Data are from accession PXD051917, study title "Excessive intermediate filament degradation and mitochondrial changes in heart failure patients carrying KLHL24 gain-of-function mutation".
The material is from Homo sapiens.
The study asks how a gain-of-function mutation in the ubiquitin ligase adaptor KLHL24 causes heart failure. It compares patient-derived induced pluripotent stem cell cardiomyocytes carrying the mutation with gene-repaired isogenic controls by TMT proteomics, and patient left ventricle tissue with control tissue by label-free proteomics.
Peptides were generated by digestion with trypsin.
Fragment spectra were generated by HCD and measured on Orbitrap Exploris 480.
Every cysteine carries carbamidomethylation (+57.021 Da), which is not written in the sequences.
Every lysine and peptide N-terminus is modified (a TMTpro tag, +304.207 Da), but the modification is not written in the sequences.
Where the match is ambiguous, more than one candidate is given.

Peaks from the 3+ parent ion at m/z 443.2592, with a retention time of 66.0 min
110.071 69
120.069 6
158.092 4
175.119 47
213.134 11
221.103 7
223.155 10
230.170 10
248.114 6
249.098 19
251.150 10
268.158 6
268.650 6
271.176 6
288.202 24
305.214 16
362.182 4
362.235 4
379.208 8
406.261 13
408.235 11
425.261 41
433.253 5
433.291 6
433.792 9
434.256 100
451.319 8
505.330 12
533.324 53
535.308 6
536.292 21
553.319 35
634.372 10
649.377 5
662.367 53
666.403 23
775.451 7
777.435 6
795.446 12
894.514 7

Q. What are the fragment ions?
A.
immonium H: 110.071
y1-17: 158.092
y1: 175.119
y3^2: 213.134
int HI-28: 223.155
int HI: 251.150
y4-17^2: 268.650
y2-17: 271.176
y2: 288.202
whole tag: 305.214
int LQH: 379.208
a1: 406.261
y3-17: 408.235
y3: 425.261
b1: 434.256
a2: 505.330
b2: 533.324
y4-18: 535.308
y4-17: 536.292
y4: 553.319
a3: 634.372
y5-17: 649.377
b3: 662.367
y5: 666.403
b4: 775.451
y6-18: 777.435
y6: 795.446
y7: 894.514

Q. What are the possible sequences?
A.
1. EVELQHIR - 90%
2. EVELQHLR - 10%
I/L variants: identical fragment masses.

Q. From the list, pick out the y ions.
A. y1, y2, y3, y4, y5, y6 and y7.